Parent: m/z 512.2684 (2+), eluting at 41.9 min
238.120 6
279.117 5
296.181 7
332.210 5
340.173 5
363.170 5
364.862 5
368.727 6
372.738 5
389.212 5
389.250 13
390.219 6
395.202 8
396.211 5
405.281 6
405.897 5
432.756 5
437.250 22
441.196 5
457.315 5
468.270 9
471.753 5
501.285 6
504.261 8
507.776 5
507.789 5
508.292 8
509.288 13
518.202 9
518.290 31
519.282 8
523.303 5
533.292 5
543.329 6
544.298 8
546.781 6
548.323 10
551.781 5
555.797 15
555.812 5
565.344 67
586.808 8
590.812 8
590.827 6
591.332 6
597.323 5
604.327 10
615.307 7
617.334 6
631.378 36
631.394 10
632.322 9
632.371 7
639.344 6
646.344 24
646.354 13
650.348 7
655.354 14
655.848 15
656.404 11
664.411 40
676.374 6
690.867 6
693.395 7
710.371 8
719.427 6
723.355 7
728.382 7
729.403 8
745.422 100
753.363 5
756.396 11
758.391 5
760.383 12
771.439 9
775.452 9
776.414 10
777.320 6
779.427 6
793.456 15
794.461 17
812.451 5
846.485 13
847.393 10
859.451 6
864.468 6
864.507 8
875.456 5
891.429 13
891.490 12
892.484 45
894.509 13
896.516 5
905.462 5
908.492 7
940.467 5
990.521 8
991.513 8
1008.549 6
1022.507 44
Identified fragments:
389.250  y3
518.290  y4
631.378  y5
745.422  y6
892.484  y7
279.117  b2
728.382  y6-NH3
875.456  y7-NH3
Match: MFNIETLR (0.99)
Theoretical neutral mass: 1022.5219 Da; Precursor mass error: +0.3 ppm; Intensity explained: 22%; Backbone bonds with an ion: 5 of 7; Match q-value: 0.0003; Organism: Chryseobacterium nematophagum

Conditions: Organism: Chryseobacterium nematophagum. Recorded for this sample: material: culture supernatant (secreted proteins); genotype: wild type; time: overnight culture; extract: TCA precipitation. Cleavage enzyme: trypsin. The instrument was timsTOF HT.